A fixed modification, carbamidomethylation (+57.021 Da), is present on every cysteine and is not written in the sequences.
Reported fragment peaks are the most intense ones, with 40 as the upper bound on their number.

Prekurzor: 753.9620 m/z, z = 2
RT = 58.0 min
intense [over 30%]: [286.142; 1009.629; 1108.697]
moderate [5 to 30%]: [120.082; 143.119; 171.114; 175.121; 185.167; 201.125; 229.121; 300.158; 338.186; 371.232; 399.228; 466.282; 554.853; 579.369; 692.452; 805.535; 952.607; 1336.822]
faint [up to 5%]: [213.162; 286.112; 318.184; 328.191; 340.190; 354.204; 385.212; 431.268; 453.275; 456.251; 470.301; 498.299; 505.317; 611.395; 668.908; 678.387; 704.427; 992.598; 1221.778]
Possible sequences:
* VADLVGFLLLKYR 99%
Formula: C73H119N17O17
Calculated mass: 1505.8970 Da
Share of listed intensity explained: 96%
Bonds covered: 12 of 12
Protein match: Melanoma-associated antigen 1 (MAGEA1, P43355)
Taxon: Homo sapiens
Observed mass: 1505.909 Da
Assigned peaks: y8 (1009.629), b3 (286.142), y9 (1108.697), b4 (399.228), y6 (805.535), a4 (371.232), y5 (692.452), y7 (952.607), y4 (579.369), internal ADL (300.158), y3 (466.282), b2 (171.114), y2 (338.186), internal DL (229.121), internal DL-CO (201.125), y9++ (554.853), y1 (175.121), y11 (1336.822), internal LV-CO (185.167), imm F (120.082), a2 (143.119), internal DLV (328.191), y8++ (505.317), y10 (1221.778), internal DLVG (385.212), y8-NH3 (992.598), internal GFL (318.184), y11++ (668.908), y10++ (611.395), internal LV (213.162), b5 (498.299), internal GFLL (431.268), y12++ (704.427), a5 (470.301)

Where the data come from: Derived from Homo sapiens. Enzyme used for proteolysis: trypsin. Ions fragmented via HCD.